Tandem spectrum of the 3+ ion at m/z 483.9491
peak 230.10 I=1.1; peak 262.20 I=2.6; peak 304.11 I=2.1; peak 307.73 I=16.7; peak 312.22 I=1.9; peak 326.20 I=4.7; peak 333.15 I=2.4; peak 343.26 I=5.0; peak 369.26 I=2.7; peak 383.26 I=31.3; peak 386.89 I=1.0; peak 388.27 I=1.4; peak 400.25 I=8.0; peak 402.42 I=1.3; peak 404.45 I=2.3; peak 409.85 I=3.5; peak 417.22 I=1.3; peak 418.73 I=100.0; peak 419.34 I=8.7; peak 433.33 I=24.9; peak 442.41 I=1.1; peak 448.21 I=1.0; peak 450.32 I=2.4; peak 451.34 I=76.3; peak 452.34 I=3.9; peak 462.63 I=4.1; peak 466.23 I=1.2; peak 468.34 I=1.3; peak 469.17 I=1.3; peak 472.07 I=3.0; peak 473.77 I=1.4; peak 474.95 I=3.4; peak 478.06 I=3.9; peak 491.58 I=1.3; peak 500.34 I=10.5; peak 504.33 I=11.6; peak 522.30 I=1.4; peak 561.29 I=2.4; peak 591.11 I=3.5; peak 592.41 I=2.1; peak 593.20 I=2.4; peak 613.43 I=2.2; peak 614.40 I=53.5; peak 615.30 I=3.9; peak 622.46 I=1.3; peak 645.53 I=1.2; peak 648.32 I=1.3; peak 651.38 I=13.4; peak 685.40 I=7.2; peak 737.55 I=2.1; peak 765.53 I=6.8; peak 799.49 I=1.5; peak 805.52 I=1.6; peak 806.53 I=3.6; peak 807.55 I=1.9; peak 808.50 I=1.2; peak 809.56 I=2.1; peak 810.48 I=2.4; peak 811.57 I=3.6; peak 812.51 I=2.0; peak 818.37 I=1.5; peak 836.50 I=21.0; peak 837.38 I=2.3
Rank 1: (tmtpro)-QAFNAYK(tmtpro)
Certainty: 99%
Modified residues: a TMTpro tag on the N-terminus and a TMTpro tag on K7
Formula: C55[13C]14H106N12[15N]4O17
Error: -1.3 ppm
Bond coverage: 6 of 6
Observed mass: 1448.825 Da
Residues the ladder does not order: none
Explained peaks:
451.34	y1+
614.40	y2+
307.73	y2++
685.40	y3+
343.26	y3++
400.25	y4++
433.33	b1+
504.33	b2+
651.38	b3+
765.53	b4+
383.26	b4++
836.50	b5+
418.73	b5++
500.34	b6++
452.34	y1+ 13C
615.30	y2+ 13C
837.38	b5+ 13C

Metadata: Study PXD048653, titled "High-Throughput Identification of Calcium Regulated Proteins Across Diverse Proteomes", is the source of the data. Species: Homo sapiens. Experimental condition: strain: HEK293T; material: cell lysate, soluble fraction after heating; treatment: thermal gradient 42-62 °C (PISA); fraction: 2. Digestion was done with trypsin. Recorded with CID fragmentation (instrument: Orbitrap Eclipse). Low-resolution MS/MS; allow 0.5 m/z on fragment masses.